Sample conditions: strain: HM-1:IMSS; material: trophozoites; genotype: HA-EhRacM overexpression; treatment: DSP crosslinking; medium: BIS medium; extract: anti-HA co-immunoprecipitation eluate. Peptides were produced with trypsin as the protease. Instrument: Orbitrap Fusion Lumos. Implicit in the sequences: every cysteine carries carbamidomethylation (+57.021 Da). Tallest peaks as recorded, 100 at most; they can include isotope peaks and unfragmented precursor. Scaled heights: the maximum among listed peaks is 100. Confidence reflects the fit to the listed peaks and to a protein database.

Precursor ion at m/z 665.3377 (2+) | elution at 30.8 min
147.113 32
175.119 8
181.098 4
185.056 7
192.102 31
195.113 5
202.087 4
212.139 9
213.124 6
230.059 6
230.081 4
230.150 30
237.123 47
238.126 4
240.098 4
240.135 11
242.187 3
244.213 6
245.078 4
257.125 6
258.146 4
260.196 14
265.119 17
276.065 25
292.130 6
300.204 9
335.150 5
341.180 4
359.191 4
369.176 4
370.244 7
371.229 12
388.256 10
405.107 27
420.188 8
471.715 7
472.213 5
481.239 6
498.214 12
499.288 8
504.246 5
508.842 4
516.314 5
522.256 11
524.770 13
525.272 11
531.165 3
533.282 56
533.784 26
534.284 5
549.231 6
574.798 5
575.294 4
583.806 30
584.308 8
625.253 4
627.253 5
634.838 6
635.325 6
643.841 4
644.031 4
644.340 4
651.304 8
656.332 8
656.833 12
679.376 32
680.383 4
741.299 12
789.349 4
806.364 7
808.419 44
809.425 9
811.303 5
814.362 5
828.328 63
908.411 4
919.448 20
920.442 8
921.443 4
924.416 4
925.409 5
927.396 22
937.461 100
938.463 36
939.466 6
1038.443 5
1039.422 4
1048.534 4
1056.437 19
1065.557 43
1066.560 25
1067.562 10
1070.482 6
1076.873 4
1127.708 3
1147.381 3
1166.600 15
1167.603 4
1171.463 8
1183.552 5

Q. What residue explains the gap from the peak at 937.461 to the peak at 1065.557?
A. A residue mass of 128.095, that of lysine (K), matches the observed gap of 128.096.

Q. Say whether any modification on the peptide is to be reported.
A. No, none.

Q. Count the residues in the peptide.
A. 10 residues.

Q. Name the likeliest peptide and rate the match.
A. YTKEEYQQLK (99%)

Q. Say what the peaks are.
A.
| m/z | ion |
|---|---|
| 147.11 | y1 |
| 212.14 | internal TK-H2O |
| 230.15 | internal TK |
| 237.12 | a2 |
| 238.13 | a2 iso1 |
| 240.14 | internal KE-H2O |
| 242.19 | y2-H2O |
| 257.13 | internal QQ |
| 258.15 | internal KE |
| 260.20 | y2 |
| 265.12 | b2 |
| 292.13 | internal YQ |
| 341.18 | internal TKE-H2O |
| 359.19 | internal TKE |
| 370.24 | y3-H2O |
| 371.23 | y3-NH3 |
| 388.26 | y3 |
| 420.19 | internal YQQ |
| 471.72 | b7++ |
| 472.21 | b7++ iso1 |
| 499.29 | y4-NH3 |
| 504.25 | b4-H2O |
| 516.31 | y4 |
| 522.26 | b4 |
| 524.77 | y8-NH3++ |
| 525.27 | y8-NH3++ iso1 |
| 533.28 | y8++ |
| 533.78 | y8++ iso1 |
| 534.28 | y8++ iso2 |
| 549.23 | internal EYQQ |
| 574.80 | y9-H2O++ |
| 575.29 | y9-H2O++ iso1 |
| 583.81 | y9++ |
| 584.31 | y9++ iso1 |
| 651.30 | b5 |
| 656.33 | p-H2O++ |
| 656.83 | p-H2O++ iso1 |
| 679.38 | y5 |
| 680.38 | y5 iso1 |
| 808.42 | y6 |
| 809.43 | y6 iso1 |
| 814.36 | b6 |
| 919.45 | y7-H2O |
| 924.42 | b7-H2O |
| 937.46 | y7 |
| 938.46 | y7 iso1 |
| 939.47 | y7 iso2 |
| 1048.53 | y8-NH3 |
| 1065.56 | y8 |
| 1066.56 | y8 iso1 |
| 1067.56 | y8 iso2 |
| 1070.48 | b8 |
| 1166.60 | y9 |
| 1167.60 | y9 iso1 |
| 1183.55 | b9 |
Likely co-fragmented peptide: CDEVSNEYCR [z=2] - y1 175.12, b2 276.07, y2 335.15, b3 405.11, y3 498.21, y4 627.25, y5 741.30, y6 828.33, y7 927.40, y8 1056.44, y9 1171.46